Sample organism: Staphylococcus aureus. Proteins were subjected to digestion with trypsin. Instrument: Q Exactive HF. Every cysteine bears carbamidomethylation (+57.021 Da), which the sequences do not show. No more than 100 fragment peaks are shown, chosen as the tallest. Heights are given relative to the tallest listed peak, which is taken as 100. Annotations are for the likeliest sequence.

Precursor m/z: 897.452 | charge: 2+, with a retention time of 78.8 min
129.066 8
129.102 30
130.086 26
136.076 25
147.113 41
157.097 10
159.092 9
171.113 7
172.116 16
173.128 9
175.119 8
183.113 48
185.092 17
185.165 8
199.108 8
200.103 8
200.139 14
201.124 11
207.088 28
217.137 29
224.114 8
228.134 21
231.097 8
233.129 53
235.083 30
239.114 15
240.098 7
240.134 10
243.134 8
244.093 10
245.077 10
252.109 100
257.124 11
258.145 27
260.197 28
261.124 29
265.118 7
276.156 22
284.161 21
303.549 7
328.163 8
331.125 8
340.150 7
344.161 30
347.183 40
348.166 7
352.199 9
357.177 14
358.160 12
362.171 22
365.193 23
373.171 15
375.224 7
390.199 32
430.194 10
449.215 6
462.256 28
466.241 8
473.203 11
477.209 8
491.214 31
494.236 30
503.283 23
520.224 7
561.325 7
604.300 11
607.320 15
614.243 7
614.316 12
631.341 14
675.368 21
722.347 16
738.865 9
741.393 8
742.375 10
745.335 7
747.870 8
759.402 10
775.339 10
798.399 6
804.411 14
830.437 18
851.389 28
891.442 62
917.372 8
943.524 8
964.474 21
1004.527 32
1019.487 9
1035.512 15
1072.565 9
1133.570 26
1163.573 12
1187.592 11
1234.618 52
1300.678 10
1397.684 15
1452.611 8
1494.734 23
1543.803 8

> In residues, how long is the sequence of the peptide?
A total of 15 residues.

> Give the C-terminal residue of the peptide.
K = lysine.

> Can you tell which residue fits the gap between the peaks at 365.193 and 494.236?
The distance between the peaks is 129.043, which fits the residue mass of glutamate (E), 129.043.

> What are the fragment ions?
{"147.113": "y1", "276.156": "y2", "390.199": "y3", "503.283": "y4", "631.341": "y5", "759.402": "y6", "830.437": "y7", "943.524": "y8", "1072.565": "y9", "1187.592": "y10", "1300.678": "y11", "252.109": "b2", "365.193": "b3", "494.236": "b4", "607.320": "b5", "722.347": "b6", "851.389": "b7", "964.474": "b8", "1035.512": "b9", "1163.573": "b10", "129.102": "y1-H2O", "130.086": "y1-NH3", "258.145": "y2-H2O", "373.171": "y3-NH3", "614.316": "y5-NH3", "741.393": "y6-H2O", "742.375": "y6-NH3", "235.083": "b2-NH3", "347.183": "b3-H2O", "348.166": "b3-NH3", "477.209": "b4-NH3", "224.114": "a2", "466.241": "a4", "328.163": "internal AQQ", "340.150": "internal EID-H2O", "357.177": "internal NLE", "358.160": "internal EID"}

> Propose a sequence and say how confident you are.
HNLEIDELAQQLNEK (0.99)

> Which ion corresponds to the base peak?
The peak at m/z 252.109 is the ion b2, which here means the first 2 residues (HN), charge 1+.